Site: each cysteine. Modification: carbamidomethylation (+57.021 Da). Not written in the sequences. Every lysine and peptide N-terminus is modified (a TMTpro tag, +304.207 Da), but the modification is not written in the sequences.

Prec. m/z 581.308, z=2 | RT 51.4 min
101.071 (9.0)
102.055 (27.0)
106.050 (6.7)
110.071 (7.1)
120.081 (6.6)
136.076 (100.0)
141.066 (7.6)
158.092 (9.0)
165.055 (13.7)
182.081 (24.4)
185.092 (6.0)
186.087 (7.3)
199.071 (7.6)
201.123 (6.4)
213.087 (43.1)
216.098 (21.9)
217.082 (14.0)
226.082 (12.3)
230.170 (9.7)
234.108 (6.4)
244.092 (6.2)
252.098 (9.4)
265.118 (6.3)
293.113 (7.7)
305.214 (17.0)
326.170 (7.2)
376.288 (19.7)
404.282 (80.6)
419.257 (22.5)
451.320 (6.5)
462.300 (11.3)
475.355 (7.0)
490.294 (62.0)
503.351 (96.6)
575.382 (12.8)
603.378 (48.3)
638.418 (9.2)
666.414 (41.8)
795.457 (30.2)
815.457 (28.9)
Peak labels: y1 (182.081); b1 (404.282); b2 (503.351); b3 (666.414); b4 (795.457); a1 (376.288); a2 (475.355); a3 (638.418); internal-NA-CO (158.092); internal-NA (186.087); internal-EN-CO (216.098); internal-EN-H2O (226.082); internal-EN (244.092); internal-YE-CO (265.118); internal-YE (293.113); imm. E (102.055); imm. Y (136.076); whole tag (305.214)
Candidate: VVYENAY
Chance of being right: 98%
Other contenders: none found
PTMs: only the fixed ones; Molecular formula: C48[13C]7H81N9[15N]2O16; Explained intensity: 60%; Bonds covered: 5 of 6; Protein's organism: Homo sapiens

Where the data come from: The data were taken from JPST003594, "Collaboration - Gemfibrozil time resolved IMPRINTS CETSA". Sample origin: Homo sapiens. Proteins were subjected to digestion with trypsin. Instrument and fragmentation method: Q Exactive, HCD.